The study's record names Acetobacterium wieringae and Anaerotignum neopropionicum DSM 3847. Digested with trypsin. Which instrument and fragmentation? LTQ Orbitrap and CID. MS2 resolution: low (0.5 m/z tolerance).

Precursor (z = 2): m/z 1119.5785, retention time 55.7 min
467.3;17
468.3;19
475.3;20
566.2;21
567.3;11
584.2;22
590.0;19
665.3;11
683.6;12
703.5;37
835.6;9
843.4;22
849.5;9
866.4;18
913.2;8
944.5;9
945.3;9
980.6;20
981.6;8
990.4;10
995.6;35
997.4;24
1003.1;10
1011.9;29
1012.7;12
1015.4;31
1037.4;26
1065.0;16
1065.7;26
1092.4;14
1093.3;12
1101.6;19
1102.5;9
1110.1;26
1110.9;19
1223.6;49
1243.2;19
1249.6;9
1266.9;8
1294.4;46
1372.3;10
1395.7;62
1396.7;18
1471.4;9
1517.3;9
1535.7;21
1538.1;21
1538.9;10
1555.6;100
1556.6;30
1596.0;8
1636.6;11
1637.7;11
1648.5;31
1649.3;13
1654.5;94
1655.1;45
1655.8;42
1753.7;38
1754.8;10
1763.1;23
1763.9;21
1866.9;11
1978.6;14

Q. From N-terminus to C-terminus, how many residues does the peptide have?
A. It has 20 residues.

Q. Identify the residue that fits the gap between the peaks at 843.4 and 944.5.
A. A difference of 101.1 is observed; it matches threonine (T), residue mass 101.0.

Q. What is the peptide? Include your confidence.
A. SQVGLVVC[Carbamidomethyl]TAIDEYLDNTIK
P(correct): 90%

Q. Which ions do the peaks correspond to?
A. y4 (475.3), y5 (590.0), y6 (703.5), y7 (866.4), y8 (995.6), y10 (1223.6), y11 (1294.4), y12 (1395.7), y13 (1555.6), y14 (1654.5), y15 (1753.7), y16 (1866.9), y18 2+ (1011.9), b6 (584.2), b8 (843.4), b9 (944.5), b10 (1015.4), b14 (1535.7), b15 (1648.5), b16 (1763.9), y7-NH3 (849.5), y9-H2O (1092.4), b5-H2O (467.3), b5-NH3 (468.3), b6-H2O (566.2), b7-H2O (665.3), b10-H2O (997.4), y12 isotope (1396.7), y13 isotope (1556.6), y15 isotope (1754.8)